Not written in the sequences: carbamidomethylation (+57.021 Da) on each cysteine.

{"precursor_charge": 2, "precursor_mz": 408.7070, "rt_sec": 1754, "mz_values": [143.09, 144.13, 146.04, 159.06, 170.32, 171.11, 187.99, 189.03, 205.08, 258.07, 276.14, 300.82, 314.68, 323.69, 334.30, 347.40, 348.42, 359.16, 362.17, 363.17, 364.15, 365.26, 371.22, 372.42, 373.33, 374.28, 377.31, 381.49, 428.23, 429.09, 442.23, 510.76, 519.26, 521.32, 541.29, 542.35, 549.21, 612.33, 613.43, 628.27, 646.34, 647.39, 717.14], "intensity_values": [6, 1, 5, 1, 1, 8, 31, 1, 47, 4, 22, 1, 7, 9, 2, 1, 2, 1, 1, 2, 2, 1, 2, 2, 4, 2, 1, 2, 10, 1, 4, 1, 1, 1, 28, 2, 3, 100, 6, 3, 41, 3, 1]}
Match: GLPCLAW [0.99]
Modifications: only the fixed ones; Chemical formula: C38H57N9O9S; Precursor mass error: -0.7 ppm; Organism: Homo sapiens; Measured neutral mass: 815.399 Da; Peptide ends: one end was not made by the enzyme; Order not shown by the fragments: G1-L2
Fragment ions: 612.33 = b6; 205.08 = y1; 646.34 = y5; 541.29 = b5; 276.14 = y2; 428.23 = b4; 171.11 = b2; 613.43 = b6 M+1; 143.09 = a2; 258.07 = y2-H2O; 549.21 = y4; 628.27 = y5-H2O; 647.39 = y5 M+1; 542.35 = b5 M+1; 429.09 = b4 M+1

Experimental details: The sample was obtained from Homo sapiens. The sample: material: plasma; extract: pull-down eluate, SDS-PAGE gel band, trypsin and chymotrypsin in-gel digest; fraction: gel spot 14. Protease for the digest: chymotrypsin. Precursors were fragmented using CID; instrument: LTQ Orbitrap. Fragments were measured at unit resolution, so match them within 0.5 m/z.